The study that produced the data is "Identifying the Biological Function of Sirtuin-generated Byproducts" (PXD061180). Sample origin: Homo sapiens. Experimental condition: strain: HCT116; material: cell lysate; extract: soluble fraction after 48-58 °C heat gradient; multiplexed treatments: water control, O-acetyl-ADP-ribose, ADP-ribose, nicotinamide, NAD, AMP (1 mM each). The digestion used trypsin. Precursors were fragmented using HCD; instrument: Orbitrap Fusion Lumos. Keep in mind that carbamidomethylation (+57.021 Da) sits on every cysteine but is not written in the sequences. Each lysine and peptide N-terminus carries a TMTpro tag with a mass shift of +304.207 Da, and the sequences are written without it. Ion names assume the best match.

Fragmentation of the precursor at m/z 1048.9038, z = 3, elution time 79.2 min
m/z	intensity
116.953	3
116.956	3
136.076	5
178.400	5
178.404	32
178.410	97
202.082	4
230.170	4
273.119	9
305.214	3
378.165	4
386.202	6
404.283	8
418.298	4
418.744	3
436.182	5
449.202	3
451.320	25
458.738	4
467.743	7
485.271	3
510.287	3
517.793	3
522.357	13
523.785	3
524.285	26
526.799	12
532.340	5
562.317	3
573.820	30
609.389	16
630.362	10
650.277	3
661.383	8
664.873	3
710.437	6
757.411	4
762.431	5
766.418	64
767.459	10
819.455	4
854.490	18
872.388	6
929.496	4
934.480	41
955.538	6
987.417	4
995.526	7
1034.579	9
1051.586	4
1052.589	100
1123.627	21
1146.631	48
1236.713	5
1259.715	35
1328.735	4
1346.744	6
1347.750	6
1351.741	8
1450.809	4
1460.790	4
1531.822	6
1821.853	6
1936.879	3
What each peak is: 451.32 [y1 +K], 522.36 [y2 +A], 609.39 [y3 +S], 710.44 [y4 +T], 767.46 [y5 +G], 854.49 [y6 +S], 955.54 [y7 +T], 1052.59 [y8 +P], 526.80 [y8 2+], 1123.63 [y9 +A], 562.32 [y9 2+], 1236.71 [y10 +L], 1351.74 [y11 +D], 1450.81 [y12 +V], 404.28 [b1 +V], 532.34 [b2 +Q], 661.38 [b3 +E], 762.43 [b4 +T], 819.46 [b5 +G], 934.48 [b6 +D], 1146.63 [b8 +IV], 1259.72 [b9 +I], 1346.74 [b10 +S], 1460.79 [b11 +N], 1531.82 [b12 +A], 418.74 [y6-H2O 2+], 1034.58 [y8-H2O], 517.79 [y8-H2O 2+], 1328.74 [b10-H2O], 202.08 [internal SN], 273.12 [internal SNA], 378.17 [internal YVD], 386.20 [internal ISNA], 436.18 [internal SNAY], 449.20 [internal AYVD], 136.08 [immonium Y], 305.21 [cleaved tag], 1347.75 [b10 13C]
Top hit: VQETGDIVISNAYVDLAPTSGTSAK
Estimated probability: 99%
Alternative assignments: -
Modified residues: only the fixed ones
Theoretical neutral mass: 3143.6847 Da
Cleavages seen: 23 of 24
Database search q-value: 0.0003
Source protein: Peroxisomal multifunctional enzyme type 2 (HSD17B4, P51659)
Protein positions: 590-614
Order not fixed by the main ion series: I7-V8